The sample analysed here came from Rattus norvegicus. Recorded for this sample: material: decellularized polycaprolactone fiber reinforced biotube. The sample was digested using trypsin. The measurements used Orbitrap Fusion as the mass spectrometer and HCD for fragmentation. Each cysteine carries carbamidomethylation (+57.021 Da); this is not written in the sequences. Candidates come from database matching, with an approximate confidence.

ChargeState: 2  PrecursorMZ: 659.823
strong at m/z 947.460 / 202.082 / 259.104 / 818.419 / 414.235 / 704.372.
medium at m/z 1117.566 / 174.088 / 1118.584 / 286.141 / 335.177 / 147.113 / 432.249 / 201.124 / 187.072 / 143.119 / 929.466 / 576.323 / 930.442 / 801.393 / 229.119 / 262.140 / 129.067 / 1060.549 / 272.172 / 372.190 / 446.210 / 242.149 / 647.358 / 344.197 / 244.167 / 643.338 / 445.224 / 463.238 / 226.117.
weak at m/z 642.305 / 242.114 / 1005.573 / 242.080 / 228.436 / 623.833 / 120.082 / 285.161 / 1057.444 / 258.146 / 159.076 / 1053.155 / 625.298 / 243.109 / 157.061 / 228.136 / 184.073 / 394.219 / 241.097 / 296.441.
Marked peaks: y1 (147.113), y3 (335.177), y4 (463.238), y5 (576.323), y6 (647.358), y7 (704.372), y8 (818.419), y9 (947.460), y10 (1060.549), y11 (1117.566), b2 (202.082), b3 (259.104), b4 (372.190), y4-H2O (445.224), y4-NH3 (446.210), y8-NH3 (801.393), y9-H2O (929.466), y9-NH3 (930.442), b2-H2O (184.073), b3-H2O (241.097), b3-NH3 (242.080), a2 (174.088), int(GA) (129.067), int(LQ) (242.149), int(NGA) (243.109), int(SGI) (258.146)
Call: NSGIENGALQGMK, probability 0.99
Modified residues: none; Chemical formula: C53H91N17O20S; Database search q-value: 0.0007; Source protein: Decorin (Dcn, Q01129); Organism: Rattus norvegicus; Order not fixed by the main ion series: N1-S2, G11-M12